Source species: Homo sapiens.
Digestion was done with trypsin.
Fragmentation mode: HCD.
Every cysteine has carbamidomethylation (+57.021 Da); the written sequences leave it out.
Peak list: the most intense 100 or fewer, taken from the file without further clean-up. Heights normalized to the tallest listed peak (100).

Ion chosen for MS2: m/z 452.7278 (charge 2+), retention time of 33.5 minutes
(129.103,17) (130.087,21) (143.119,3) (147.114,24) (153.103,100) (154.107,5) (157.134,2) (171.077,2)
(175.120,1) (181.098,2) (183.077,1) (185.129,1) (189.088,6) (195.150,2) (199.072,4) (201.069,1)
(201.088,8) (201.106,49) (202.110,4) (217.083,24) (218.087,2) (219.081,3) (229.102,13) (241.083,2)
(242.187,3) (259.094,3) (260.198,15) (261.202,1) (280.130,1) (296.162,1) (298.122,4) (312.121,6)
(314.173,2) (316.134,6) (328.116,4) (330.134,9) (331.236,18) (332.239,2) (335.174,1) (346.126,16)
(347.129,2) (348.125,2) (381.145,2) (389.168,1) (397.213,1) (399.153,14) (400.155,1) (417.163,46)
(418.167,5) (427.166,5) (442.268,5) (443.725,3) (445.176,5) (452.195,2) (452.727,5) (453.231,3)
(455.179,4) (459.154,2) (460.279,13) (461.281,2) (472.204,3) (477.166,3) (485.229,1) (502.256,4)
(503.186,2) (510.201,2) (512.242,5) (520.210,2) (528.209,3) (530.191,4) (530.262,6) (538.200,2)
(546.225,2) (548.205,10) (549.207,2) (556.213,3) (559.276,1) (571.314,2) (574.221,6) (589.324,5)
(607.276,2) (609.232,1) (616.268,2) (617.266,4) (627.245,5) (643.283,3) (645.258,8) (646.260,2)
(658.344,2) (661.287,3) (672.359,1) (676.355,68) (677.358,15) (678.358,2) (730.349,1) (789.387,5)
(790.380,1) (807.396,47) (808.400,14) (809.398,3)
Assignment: PMSEEAIK
Posterior probability: 0.99
Error: +4.3 ppm
Share of listed intensity explained: 71%
Backbone bonds with an ion: 7 of 7
From protein: Centrosomal protein of 76 kDa (CEP76, Q8TAP6)
Taxon: Homo sapiens
Observed mass: 903.441 Da
Fragment assignments: 129.10: y1-H2O, 130.09: y1-NH3, 147.11: y1, 157.13: int. AI-CO, 183.08: int. EA-H2O, 185.13: int. AI, 189.09: int. SE-CO, 199.07: int. SE-H2O, 201.07: int. MS-H2O, 201.09: int. EA, 201.11: a2, 202.11: a2 isotope, 217.08: int. SE, 218.09: int. SE isotope, 219.08: int. MS, 229.10: b2, 241.08: int. EE-H2O, 242.19: y2-H2O, 259.09: int. EE, 260.20: y2, 261.20: y2 isotope, 296.16: int. EAI-H2O, 298.12: b3-H2O, 314.17: int. EAI, 316.13: b3, 328.12: int. SEE-H2O, 331.24: y3, 332.24: y3 isotope, 346.13: int. SEE, 347.13: int. SEE isotope, 348.13: int. MSE, 417.16: int. SEEA, 418.17: int. SEEA isotope, 427.17: b4-H2O, 442.27: y4-H2O, 443.73: p-H2O++, 445.18: b4, 452.73: p++, 453.23: p++ isotope, 460.28: y4, 461.28: y4 isotope, 477.17: int. MSEE, 546.23: a5, 556.21: b5-H2O, 571.31: y5-H2O, 574.22: b5, 589.32: y5, 617.27: a6, 627.25: b6-H2O, 645.26: b6, 646.26: b6 isotope, 658.34: y6-H2O, 676.36: y6, 677.36: y6 isotope, 678.36: y6 2nd isotope, 789.39: y7-H2O, 807.40: y7, 808.40: y7 isotope, 809.40: y7 2nd isotope